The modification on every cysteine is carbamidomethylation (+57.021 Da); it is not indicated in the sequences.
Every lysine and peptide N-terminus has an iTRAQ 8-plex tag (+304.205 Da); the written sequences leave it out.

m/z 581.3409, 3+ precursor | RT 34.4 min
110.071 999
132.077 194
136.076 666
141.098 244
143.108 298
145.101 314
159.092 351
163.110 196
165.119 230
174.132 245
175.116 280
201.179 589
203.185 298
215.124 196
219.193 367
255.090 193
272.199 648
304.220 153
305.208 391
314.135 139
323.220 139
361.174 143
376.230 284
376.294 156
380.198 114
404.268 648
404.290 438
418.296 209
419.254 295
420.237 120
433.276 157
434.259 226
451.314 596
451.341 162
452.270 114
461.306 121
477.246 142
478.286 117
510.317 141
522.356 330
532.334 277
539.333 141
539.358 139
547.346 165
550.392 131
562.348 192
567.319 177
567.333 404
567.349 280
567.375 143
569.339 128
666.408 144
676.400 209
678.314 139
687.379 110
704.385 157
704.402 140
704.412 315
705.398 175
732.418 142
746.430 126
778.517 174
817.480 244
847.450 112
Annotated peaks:
- Imm-H, 110.071
- Imm-Y, 136.076
- y1, 451.314
- b1, 404.290
- b2, 567.349
- b4, 817.480
- a3, 676.400
- y4, 778.517
- a1, 376.294
- b6^2+, 539.333
- b3, 704.402
- a2, 539.358
- y2, 550.392
Candidate peptides:
  VYHLFLDVK - secure
Modified residues: only the fixed ones | Elemental formula: C70[13C]14H132N18[15N]2O19 | Mass error: -21.7 ppm | Share of listed intensity explained: 27% | Bond coverage: 8 of 8

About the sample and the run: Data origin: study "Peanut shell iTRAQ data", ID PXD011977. The specimen is from Arachis hypogaea. The sample: run type: fraction series; material: shell; extract: high-pH reversed-phase peptide fraction; itraq channels: mixed treatment conditions. Enzymatic digestion was performed using trypsin. For these measurements the instrument was TripleTOF 5600.